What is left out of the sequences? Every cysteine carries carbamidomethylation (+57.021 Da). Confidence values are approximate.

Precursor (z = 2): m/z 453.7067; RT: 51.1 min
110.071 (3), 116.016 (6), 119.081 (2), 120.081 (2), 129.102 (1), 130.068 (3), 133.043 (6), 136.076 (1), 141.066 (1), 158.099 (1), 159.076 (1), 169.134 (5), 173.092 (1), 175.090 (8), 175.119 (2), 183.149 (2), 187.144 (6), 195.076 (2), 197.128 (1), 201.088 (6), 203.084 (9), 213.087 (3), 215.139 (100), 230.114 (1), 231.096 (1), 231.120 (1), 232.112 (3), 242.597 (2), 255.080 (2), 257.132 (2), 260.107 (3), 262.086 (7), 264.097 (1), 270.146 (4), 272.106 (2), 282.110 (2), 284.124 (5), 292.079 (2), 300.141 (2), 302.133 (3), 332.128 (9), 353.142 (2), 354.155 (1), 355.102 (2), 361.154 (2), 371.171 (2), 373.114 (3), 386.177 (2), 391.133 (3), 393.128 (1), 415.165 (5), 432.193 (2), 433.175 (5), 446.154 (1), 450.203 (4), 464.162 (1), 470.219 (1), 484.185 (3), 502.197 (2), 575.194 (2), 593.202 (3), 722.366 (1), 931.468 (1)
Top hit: MAETCVPV (fairly confident, 95%)
Elemental formula: C37H63N9O13S2
Monoisotopic mass: 905.3987 Da
Error: +0.2 ppm
Share of listed intensity explained: 66%
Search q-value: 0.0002
Taxon: Homo sapiens
Precursor neutral mass: 905.399 Da
Specificity: one end was not made by the enzyme
Stretches of unproven order: M1-A2, P7-V8
Peak labels:
215.139 → y2
203.084 → b2
332.128 → b3
433.175 → b4
593.202 → b5
197.128 → y2-H2O
415.165 → b4-H2O
575.194 → b5-H2O
175.090 → a2
173.092 → internal AE-CO
201.088 → internal AE
213.087 → internal ET-H2O
231.096 → internal ET
232.112 → internal CV-CO
260.107 → internal CV
262.086 → internal TC
284.124 → internal AET-H2O
302.133 → internal AET
361.154 → internal TCV
133.043 → immonium C(cam)

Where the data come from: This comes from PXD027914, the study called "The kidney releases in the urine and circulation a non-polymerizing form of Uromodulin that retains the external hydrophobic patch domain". Taxonomy: Homo sapiens. The study asks whether a non-polymerizing form of uromodulin that keeps the external hydrophobic patch (THP+EHP) exists in urine and serum. Uromodulin was immunoprecipitated from human urine (after removing polymerizing THP) or from serum and digested with trypsin or chymotrypsin to map its C terminus by LC-MS/MS with different fragmentation modes. Conditions of this sample: material: urine; method: Orbitrap Exploris 480, FAIMS 3 compensation voltages, 180 min gradient. Peptides were produced with trypsin as the protease. Note that fragmentation was by HCD.